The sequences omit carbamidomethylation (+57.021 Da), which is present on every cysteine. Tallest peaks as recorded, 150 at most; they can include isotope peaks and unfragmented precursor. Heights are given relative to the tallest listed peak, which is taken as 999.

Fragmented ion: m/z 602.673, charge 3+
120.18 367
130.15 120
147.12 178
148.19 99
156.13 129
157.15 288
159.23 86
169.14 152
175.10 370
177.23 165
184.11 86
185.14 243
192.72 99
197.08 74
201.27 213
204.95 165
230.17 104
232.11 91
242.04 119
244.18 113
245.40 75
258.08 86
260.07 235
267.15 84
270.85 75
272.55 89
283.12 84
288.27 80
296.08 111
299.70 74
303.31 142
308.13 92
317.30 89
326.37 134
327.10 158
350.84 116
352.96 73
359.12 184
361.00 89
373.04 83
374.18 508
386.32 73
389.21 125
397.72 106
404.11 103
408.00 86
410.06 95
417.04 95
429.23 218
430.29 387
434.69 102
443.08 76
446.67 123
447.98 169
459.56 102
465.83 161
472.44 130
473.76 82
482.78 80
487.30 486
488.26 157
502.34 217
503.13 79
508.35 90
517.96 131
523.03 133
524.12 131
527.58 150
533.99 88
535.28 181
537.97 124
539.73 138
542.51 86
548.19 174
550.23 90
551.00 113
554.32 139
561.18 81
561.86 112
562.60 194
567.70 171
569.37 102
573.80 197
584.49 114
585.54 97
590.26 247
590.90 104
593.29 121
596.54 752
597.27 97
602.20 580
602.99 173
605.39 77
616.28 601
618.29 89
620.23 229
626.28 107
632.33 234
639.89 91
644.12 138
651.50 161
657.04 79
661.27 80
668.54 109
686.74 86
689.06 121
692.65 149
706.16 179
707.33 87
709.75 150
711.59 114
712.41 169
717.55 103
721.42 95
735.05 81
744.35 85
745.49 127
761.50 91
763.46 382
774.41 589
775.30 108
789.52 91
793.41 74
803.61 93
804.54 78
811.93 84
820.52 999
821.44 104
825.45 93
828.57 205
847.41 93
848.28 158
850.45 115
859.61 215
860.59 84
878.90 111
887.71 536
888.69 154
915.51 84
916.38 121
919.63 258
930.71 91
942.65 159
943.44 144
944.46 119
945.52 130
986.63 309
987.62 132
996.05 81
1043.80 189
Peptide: ILRGGYGGLVGFELAAGR (99%)
Modifications: none | Elemental formula: C82H132N24O22 | Matched intensity: 25% | Measured neutral mass: 1804.997 Da | Order not shown by the fragments: I1-R3, G4-Y6, L9-V10
Ion assignments: 175.10 -> y1, 232.11 -> y2, 374.18 -> y4, 487.30 -> y5, 616.28 -> y6, 763.46 -> y7, 820.52 -> y8, 573.80 -> y12(2+), 712.41 -> y15(2+), 774.41 -> b8, 986.63 -> b10, 157.15 -> y1-H2O, 120.18 -> F immonium, 488.26 -> y5 13C, 775.30 -> b8 13C, 821.44 -> y8 13C, 987.62 -> b10 13C

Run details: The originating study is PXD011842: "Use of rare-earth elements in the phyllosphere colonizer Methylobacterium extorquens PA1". The sample material stems from Methylorubrum extorquens PA1. Experimental condition: strain: PA1; material: bacterial cells; setting: in planta (Arabidopsis thaliana phyllosphere). The proteins had been digested by trypsin. Acquisition: HCD on Orbitrap Fusion. Fragment tolerance: 0.5 m/z.